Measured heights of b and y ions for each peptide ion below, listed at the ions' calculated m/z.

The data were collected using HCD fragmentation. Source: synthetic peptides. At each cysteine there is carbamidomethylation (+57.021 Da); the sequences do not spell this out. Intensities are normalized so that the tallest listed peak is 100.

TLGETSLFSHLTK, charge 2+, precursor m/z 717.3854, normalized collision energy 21
[147.113]=14 [y1]
[215.139]=38 [b2]
[248.160]=13 [y2]
[272.160]=10 [b3]
[361.245]=7 [y3]
[401.203]=23 [b4]
[498.303]=8 [y4]
[502.251]=8 [b5]
[517.287]=3 [y9(2+)]
[581.809]=6 [y10(2+)]
[585.336]=37 [y5]
[589.283]=5 [b6]
[610.320]=100 [y11(2+)]
[666.862]=13 [y12(2+)]
[702.367]=3 [b7]
[732.404]=46 [y6]
[845.488]=16 [y7]
[932.520]=25 [y8]
[1033.568]=37 [y9]
[1073.526]=6 [b10]
[1162.610]=5 [y10]
[1186.610]=10 [b11]
[1219.632]=68 [y11]
[1287.658]=9 [b12]

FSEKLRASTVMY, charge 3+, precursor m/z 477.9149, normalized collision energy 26
[182.081]=100 [y1]
[235.108]=8 [b2]
[313.122]=13 [y2]
[364.150]=1 [b3]
[460.253]=3 [b8(2+)]
[510.777]=17 [b9(2+)]
[560.311]=77 [b10(2+)]
[625.832]=31 [b11(2+)]
[1020.547]=3 [b9]
[1119.616]=8 [b10]

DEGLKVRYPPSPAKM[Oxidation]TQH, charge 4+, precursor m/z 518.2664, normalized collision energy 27
[156.077]=100 [y1]
[245.077]=35 [b2]
[302.098]=18 [b3]
[414.705]=18 [y7(2+)]
[509.929]=6 [y13(3+)]
[532.218]=18 [y4]
[552.628]=12 [y14(3+)]
[555.274]=6 [y10(2+)]
[590.322]=6 [y15(3+)]
[609.330]=88 [y16(3+)]
[621.828]=29 [b11(2+)]
[652.344]=6 [y17(3+)]
[660.313]=6 [y5]
[705.872]=24 [b13(2+)]

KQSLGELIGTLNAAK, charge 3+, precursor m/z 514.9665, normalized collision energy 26
[147.113]=2 [y1]
[218.150]=2 [y2]
[289.187]=2 [y3]
[309.184]=2 [y6(2+)]
[322.174]=3 [b6(2+)]
[337.695]=2 [y7(2+)]
[378.716]=11 [b7(2+)]
[394.237]=10 [y8(2+)]
[403.230]=7 [y4]
[435.258]=3 [b8(2+)]
[450.779]=2 [y9(2+)]
[463.769]=2 [b9(2+)]
[514.298]=4 [b5]
[515.301]=7 [y10(2+)]
[516.314]=9 [y5]
[617.362]=13 [y6]
[643.341]=42 [b6]
[674.383]=100 [y7]
[756.425]=76 [b7]
[787.467]=15 [y8]
[869.509]=4 [b8]
[926.531]=1 [b9]

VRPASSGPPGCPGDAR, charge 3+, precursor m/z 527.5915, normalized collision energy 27
[175.119]=1 [y1]
[246.156]=21 [y2]
[256.177]=11 [b2]
[258.132]=19 [y5(2+)]
[328.180]=7 [b7(2+)]
[338.148]=5 [y6(2+)]
[376.706]=15 [b8(2+)]
[415.185]=6 [y8(2+)]
[418.204]=4 [y4]
[424.267]=3 [b4]
[425.233]=10 [b9(2+)]
[453.743]=6 [b10(2+)]
[463.711]=44 [y9(2+)]
[492.222]=3 [y10(2+)]
[511.299]=3 [b5]
[515.257]=76 [y5]
[533.759]=15 [b11(2+)]
[598.331]=6 [b6]
[655.352]=100 [b7]
[663.299]=6 [y14(2+)]
[675.288]=8 [y6]
[732.309]=15 [y7]
[752.405]=4 [b8]
[829.362]=69 [y8]
[906.479]=9 [b10]
[926.415]=2 [y9]
[1066.510]=5 [b11]

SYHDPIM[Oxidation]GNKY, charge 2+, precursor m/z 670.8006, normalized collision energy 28
[182.081]=15 [y1]
[251.103]=6 [b2]
[310.176]=17 [y2]
[388.162]=38 [b3]
[503.188]=68 [b4]
[545.753]=100 [y9(2+)]
[580.264]=15 [b10(2+)]
[627.285]=13 [y10(2+)]
[628.276]=12 [y5]
[713.325]=18 [b6]
[838.413]=72 [y7]
[860.361]=13 [b7]
[953.440]=46 [y8]
[1031.425]=21 [b9]
[1090.499]=18 [y9]

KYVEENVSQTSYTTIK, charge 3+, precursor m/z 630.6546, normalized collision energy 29
[147.113]=33 [y1]
[260.197]=10 [y2]
[292.166]=4 [b2]
[361.245]=11 [y3]
[382.185]=6 [b6(2+)]
[391.234]=11 [b3]
[431.719]=8 [b7(2+)]
[462.292]=16 [y4]
[475.235]=18 [b8(2+)]
[514.767]=4 [y9(2+)]
[520.277]=18 [b4]
[589.788]=9 [b10(2+)]
[621.322]=29 [y11(2+)]
[625.356]=33 [y5]
[649.319]=28 [b5]
[712.388]=50 [y6]
[763.362]=100 [b6]
[813.435]=93 [y7]
[862.430]=48 [b7]
[872.425]=6 [b15(2+)]
[941.494]=37 [y8]
[949.463]=15 [b8]
[1028.526]=42 [y9]
[1077.521]=7 [b9]

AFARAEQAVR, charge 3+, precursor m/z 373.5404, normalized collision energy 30
[175.119]=18 [y1]
[219.113]=4 [b2]
[274.187]=3 [y2]
[345.224]=8 [y3]
[415.236]=4 [y7(2+)]
[446.251]=1 [b4]
[450.754]=100 [y8(2+)]
[473.283]=6 [y4]
[524.288]=48 [y9(2+)]
[602.326]=2 [y5]
[646.331]=2 [b6]
[673.363]=8 [y6]
[774.389]=2 [b7]

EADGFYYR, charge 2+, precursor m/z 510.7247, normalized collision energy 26
[175.119]=13 [y1]
[201.087]=7 [b2]
[324.661]=5 [y4(2+)]
[338.182]=38 [y2]
[353.171]=1 [y5(2+)]
[410.685]=2 [y6(2+)]
[501.246]=100 [y3]
[648.314]=21 [y4]
[705.336]=32 [y5]
[820.362]=37 [y6]
[891.400]=4 [y7]

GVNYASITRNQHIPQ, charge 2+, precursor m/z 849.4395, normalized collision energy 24
[147.076]=3 [y1]
[244.129]=100 [y2]
[357.213]=6 [y3]
[671.337]=46 [b12(2+)]
[714.373]=6 [y12(2+)]
[727.879]=80 [b13(2+)]
[776.405]=6 [b14(2+)]
[1193.639]=3 [y10]
[1204.607]=6 [b11]
[1341.666]=6 [b12]
[1454.750]=74 [b13]

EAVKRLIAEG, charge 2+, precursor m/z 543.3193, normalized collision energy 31
[201.087]=100 [b2]
[205.082]=17 [y2]
[276.119]=29 [y3]
[300.155]=8 [b3]
[393.745]=8 [y7(2+)]
[405.763]=19 [b7(2+)]
[441.282]=17 [b8(2+)]
[443.279]=33 [y8(2+)]
[478.798]=36 [y9(2+)]
[505.803]=46 [b9(2+)]
[584.352]=11 [b5]
[658.388]=28 [y6]
[786.483]=51 [y7]
[810.520]=37 [b7]
[881.557]=26 [b8]
[885.552]=30 [y8]

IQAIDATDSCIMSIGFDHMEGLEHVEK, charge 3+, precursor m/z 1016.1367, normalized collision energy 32
[147.113]=4 [y1]
[242.150]=100 [b2]
[276.155]=5 [y2]
[313.187]=91 [b3]
[375.224]=8 [y3]
[512.283]=17 [y4]
[541.298]=3 [b5]
[604.790]=4 [y10(2+)]
[641.325]=10 [y5]
[764.348]=9 [y13(2+)]
[811.431]=14 [y7]
[820.891]=4 [y14(2+)]
[864.406]=6 [y15(2+)]
[929.927]=14 [y16(2+)]
[940.473]=9 [y8]
[986.469]=6 [y17(2+)]
[1066.484]=7 [y18(2+)]
[1071.514]=13 [y9]
[1110.000]=18 [y19(2+)]
[1167.514]=11 [y20(2+)]
[1188.557]=3 [b11]
[1208.573]=19 [y10]
[1218.037]=13 [y21(2+)]
[1253.556]=12 [y22(2+)]
[1311.069]=19 [y23(2+)]
[1323.600]=9 [y11]
[1367.611]=8 [y24(2+)]
[1470.668]=7 [y12]
[1527.690]=43 [y13]
[1640.774]=8 [y14]
[1727.806]=19 [y15]
[1858.846]=13 [y16]